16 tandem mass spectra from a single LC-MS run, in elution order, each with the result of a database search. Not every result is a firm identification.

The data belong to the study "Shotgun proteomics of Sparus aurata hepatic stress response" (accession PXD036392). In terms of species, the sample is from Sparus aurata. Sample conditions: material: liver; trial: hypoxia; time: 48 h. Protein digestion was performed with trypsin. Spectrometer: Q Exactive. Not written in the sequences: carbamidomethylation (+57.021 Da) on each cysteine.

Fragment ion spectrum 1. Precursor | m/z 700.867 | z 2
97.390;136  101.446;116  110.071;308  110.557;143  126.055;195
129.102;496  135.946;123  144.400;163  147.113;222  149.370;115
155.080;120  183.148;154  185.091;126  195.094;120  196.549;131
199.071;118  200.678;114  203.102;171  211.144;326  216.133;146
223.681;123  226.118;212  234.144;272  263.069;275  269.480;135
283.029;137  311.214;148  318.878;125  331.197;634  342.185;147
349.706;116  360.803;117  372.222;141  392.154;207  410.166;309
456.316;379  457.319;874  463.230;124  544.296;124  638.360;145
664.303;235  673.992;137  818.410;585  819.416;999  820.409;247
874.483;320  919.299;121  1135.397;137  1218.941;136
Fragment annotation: no assignments
Interpretation: no reliable match
Neutral mass: 1399.719 Da

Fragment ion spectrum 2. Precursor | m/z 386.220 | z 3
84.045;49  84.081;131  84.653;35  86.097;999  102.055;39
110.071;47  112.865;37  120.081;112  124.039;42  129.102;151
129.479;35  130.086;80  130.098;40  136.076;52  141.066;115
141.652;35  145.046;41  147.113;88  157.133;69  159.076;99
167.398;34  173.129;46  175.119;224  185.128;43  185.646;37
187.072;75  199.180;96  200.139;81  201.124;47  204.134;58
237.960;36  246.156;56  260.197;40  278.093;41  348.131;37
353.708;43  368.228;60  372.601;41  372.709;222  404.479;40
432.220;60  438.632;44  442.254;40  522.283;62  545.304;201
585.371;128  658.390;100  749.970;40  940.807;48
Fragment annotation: no assignments
Interpretation: unassigned
Neutral mass: 1155.638 Da

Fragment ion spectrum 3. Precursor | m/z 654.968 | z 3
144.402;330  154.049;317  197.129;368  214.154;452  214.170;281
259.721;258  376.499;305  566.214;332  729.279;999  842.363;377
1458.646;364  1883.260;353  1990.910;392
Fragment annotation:
- y4+, 566.214
- y5+, 729.279
- y6+, 842.363
- a2+, 214.154
Interpretation: QLAQNTAEGAHIYACCR
Probability correct: 60%
Other candidates: something unlisted (40%)
Neutral mass: 1961.882 Da

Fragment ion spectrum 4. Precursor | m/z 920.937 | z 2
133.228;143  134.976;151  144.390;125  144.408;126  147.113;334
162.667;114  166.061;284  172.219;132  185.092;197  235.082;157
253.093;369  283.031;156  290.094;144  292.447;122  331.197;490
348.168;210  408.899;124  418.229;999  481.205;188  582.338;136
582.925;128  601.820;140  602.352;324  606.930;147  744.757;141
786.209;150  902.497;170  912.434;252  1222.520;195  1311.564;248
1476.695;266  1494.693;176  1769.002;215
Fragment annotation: no assignments
Interpretation: unknown
Neutral mass: 1839.859 Da

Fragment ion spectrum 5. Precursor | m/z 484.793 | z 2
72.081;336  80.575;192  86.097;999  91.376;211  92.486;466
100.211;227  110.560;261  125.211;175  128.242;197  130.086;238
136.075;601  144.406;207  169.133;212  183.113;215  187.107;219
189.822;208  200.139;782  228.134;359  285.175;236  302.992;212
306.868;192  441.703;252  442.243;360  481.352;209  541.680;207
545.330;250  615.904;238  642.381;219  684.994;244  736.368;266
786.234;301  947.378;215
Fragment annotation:
- y5+, 545.330
- y6+, 642.381
- b2+, 228.134
- y1-NH3+, 130.086
- a2+, 200.139
- imm. V, 72.081
- imm. L/I, 86.097
Interpretation: NIVPPLTSK
Probability correct: 90%
Modifications: none
Chemical formula: C44H77N11O13
Neutral mass: 967.571 Da

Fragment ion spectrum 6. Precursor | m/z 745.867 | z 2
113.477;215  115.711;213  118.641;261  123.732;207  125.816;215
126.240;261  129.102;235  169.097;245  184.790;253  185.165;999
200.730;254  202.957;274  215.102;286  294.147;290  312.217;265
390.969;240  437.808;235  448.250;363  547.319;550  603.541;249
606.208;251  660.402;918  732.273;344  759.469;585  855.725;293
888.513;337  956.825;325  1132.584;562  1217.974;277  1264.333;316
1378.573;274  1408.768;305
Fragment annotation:
- y4+, 448.250
- y5+, 547.319
- y6+, 660.402
- y7+, 759.469
- y8+, 888.513
- y10+, 1132.584
- b2+, 215.102
- b7+, 732.273
Interpretation: VDGSDEEVIVATTR
Probability correct: 99%
Modifications: none
Chemical formula: C61H103N17O26
Neutral mass: 1489.719 Da

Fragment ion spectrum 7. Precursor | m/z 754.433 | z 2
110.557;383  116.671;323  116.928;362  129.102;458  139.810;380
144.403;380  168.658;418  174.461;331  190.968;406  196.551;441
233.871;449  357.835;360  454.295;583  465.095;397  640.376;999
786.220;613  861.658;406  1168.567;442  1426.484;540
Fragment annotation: no assignments
Interpretation: not identified
Neutral mass: 1506.851 Da

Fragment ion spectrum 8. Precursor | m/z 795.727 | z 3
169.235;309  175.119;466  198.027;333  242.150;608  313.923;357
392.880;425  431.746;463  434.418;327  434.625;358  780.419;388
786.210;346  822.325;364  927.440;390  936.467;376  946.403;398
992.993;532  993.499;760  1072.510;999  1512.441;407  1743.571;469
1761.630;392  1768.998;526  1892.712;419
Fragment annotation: no assignments
Interpretation: unknown
Neutral mass: 2384.159 Da

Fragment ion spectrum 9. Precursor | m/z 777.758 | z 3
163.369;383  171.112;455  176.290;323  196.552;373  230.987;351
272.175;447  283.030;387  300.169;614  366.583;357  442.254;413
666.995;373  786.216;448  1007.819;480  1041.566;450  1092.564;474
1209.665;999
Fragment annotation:
- y9+, 1041.566
- y11+, 1209.665
- b2+, 300.169
- a2+, 272.175
Interpretation: LWGQPTPVTAAPANQQRPASKL
Probability correct: 60%
Other candidates: something unlisted (40%)
Neutral mass: 2330.252 Da

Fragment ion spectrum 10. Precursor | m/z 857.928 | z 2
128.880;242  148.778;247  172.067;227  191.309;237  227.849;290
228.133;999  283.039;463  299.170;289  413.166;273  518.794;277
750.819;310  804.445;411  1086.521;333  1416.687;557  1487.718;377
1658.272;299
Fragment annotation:
- y7+, 804.445
- y13+, 1416.687
- y14+, 1487.718
- b2+, 228.133
- b3+, 299.170
- internal APDE, 413.166
Interpretation: VQAPDEAAETLNLSEK
Probability correct: 60%
Other candidates: something unlisted (40%)
Neutral mass: 1713.841 Da

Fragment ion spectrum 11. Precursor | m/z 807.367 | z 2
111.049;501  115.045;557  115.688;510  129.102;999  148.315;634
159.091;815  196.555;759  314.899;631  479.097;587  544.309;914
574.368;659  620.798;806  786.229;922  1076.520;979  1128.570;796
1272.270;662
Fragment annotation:
- y8+, 1076.520
Interpretation: KMMM[Oxidation]VMQEERER
Probability correct: 15%
Other candidates: KMMMVM[Oxidation]QEERER (15%); KMM[Oxidation]MVMQEERER (15%); KM[Oxidation]MMVMQEERER (15%); something unlisted (40%)
Neutral mass: 1612.719 Da

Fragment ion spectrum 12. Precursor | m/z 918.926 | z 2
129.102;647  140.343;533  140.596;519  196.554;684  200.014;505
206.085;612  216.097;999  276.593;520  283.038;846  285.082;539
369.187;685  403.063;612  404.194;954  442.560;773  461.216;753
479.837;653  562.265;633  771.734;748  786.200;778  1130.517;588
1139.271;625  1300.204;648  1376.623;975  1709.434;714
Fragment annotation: no assignments
Interpretation: unknown
Neutral mass: 1835.837 Da

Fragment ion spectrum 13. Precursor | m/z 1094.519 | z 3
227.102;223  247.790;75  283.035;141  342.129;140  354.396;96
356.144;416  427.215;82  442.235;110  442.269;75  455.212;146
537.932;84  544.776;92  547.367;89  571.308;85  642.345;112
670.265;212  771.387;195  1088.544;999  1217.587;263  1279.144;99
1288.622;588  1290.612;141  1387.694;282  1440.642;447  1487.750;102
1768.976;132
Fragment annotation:
- y10+, 1088.544
- y10++, 544.776
- y11+, 1217.587
- y12+, 1288.622
- y13+, 1387.694
- b4+, 442.269
- b5+, 571.308
- b6+, 642.345
- b7+, 771.387
- b14+, 1440.642
- internal EP, 227.102
- internal EPD, 342.129
- internal EPE, 356.144
- internal PEEV, 455.212
Interpretation: AKLEEAEPDEAGAEPEEVVAEPETEVVESAK
Probability correct: 90%
Modifications: none
Chemical formula: C139H221N33O58
Neutral mass: 3280.535 Da

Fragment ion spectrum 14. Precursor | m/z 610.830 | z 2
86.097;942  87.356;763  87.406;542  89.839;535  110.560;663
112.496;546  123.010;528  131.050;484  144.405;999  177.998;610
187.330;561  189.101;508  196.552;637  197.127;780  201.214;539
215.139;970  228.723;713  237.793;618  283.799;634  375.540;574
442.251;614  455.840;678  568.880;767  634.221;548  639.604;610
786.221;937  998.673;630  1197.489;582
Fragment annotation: no assignments
Interpretation: no peptide assigned
Neutral mass: 1219.645 Da

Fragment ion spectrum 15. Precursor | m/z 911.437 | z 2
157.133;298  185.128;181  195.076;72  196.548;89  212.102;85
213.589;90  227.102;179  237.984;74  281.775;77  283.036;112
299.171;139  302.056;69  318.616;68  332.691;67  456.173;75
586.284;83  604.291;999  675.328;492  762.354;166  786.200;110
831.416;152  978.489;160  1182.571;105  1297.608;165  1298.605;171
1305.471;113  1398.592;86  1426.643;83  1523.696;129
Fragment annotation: no assignments
Interpretation: unknown
Neutral mass: 1820.859 Da

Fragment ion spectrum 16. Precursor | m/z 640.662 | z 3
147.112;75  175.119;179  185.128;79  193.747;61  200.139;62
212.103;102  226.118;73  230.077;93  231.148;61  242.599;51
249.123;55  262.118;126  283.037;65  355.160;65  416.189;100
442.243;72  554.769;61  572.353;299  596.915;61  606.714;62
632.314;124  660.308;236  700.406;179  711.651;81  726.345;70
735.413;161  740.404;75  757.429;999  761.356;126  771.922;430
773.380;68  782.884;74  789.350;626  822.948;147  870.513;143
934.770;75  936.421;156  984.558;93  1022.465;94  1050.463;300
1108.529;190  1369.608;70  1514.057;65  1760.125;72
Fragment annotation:
- y1+, 175.119
- y5+, 572.353
- y6+, 700.406
- y7+, 757.429
- y8+, 870.513
- y9+, 984.558
- b4+, 416.189
- b6+, 660.308
- b7+, 789.350
- b8+, 936.421
- b9+, 1050.463
- y7-NH3+, 740.404
- a6+, 632.314
- a7+, 761.356
- a9+, 1022.465
- internal FN, 262.118
Interpretation: DRGSPFEFNIGQGQVIR
Probability correct: 99%
Modifications: none
Chemical formula: C84H130N26O26
Neutral mass: 1918.964 Da